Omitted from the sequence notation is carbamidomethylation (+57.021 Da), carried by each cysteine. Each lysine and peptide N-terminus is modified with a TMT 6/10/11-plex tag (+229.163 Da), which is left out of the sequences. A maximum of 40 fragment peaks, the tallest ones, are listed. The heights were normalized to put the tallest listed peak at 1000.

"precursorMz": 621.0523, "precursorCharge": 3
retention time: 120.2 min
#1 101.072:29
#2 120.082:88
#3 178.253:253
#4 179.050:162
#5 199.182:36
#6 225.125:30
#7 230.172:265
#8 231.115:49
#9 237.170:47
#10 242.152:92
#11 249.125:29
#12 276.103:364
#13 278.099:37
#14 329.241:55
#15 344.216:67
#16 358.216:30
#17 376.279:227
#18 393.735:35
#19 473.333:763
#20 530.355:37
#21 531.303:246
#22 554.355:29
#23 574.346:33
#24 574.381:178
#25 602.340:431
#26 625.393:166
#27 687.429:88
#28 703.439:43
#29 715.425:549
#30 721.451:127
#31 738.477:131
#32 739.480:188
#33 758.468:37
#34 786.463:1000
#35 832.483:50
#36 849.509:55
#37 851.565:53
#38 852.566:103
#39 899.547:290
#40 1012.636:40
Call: VSDALAILQFTPK (0.99)
Modifications: only the fixed ones | Error: +12.0 ppm | Share of listed intensity explained: 74% | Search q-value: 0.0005 | Species: Desulfitobacterium hafniense | Peptide ends: one end was not made by the enzyme
Fragment matches: 101.072 -> immonium Q; 120.082 -> immonium F; 230.172 -> cleaved tag; 231.115 -> FT-H2O internal; 237.170 -> y2²⁺; 242.152 -> LQ internal; 249.125 -> FT internal; 329.241 -> b1; 376.279 -> y1; 473.333 -> y2; 531.303 -> b3; 574.346 -> a4; 574.381 -> y3; 602.340 -> b4; 687.429 -> a5; 703.439 -> y4-H2O; 715.425 -> b5; 721.451 -> y4; 758.468 -> a6; 786.463 -> b6; 832.483 -> y5-NH3; 849.509 -> y5; 899.547 -> b7; 1012.636 -> b8

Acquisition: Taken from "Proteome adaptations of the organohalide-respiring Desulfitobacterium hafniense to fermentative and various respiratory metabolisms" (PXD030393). The sample is from Desulfitobacterium hafniense DCB-2. Conditions of this sample: strain: DCB-2; material: cells; extract: OFF-Gel peptide fraction; fraction: 07. The protease here was trypsin. MS/MS on Orbitrap Fusion Lumos, fragmentation by HCD.